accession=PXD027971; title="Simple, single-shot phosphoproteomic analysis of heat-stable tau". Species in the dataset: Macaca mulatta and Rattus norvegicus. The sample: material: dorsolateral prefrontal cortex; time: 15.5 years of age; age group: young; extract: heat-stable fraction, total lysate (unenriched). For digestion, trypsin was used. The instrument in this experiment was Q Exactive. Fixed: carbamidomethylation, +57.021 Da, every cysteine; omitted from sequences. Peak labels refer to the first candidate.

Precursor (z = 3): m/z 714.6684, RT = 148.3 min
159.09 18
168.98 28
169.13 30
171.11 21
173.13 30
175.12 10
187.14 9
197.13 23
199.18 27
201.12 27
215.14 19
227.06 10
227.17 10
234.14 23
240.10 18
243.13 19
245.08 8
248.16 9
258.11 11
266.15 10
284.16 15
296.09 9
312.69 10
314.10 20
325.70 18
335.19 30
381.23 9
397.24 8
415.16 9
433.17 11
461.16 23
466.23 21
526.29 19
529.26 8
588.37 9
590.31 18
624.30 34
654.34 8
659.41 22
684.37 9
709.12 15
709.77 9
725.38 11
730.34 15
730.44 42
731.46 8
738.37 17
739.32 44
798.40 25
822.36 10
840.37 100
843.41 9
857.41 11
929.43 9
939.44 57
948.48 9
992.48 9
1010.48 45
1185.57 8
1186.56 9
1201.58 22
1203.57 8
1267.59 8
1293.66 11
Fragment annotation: 234.14: y2 +SK, 335.19: y3 +T, 466.23: y4 +M, 624.30: y6 +SA, 739.32: y7 +D, 840.37: y8 +T, 939.44: y9 +V, 1010.48: y10 +A, 1267.59: y12 +EQ, 245.08: b2 +Q(+0.98)D, 1203.57: b11, 822.36: y8-H2O, 992.48: y10-H2O, 227.06: b2-H2O, 314.10: b3-H2O, 461.16: b4-H2O, 857.41: b8-H2O, 1185.57: b11-H2O, 266.15: int. PVS-H2O, 284.16: int. PVS, 397.24: int. PVSL, 526.29: int. PVSLE, 654.34: int. PVSLEQ
Best match: Q(+0.98)DSFPVSLEQAVTDSAMTSK
Estimated probability: 99%
Mods: deamidation on Q1
Mass error: -0.0 ppm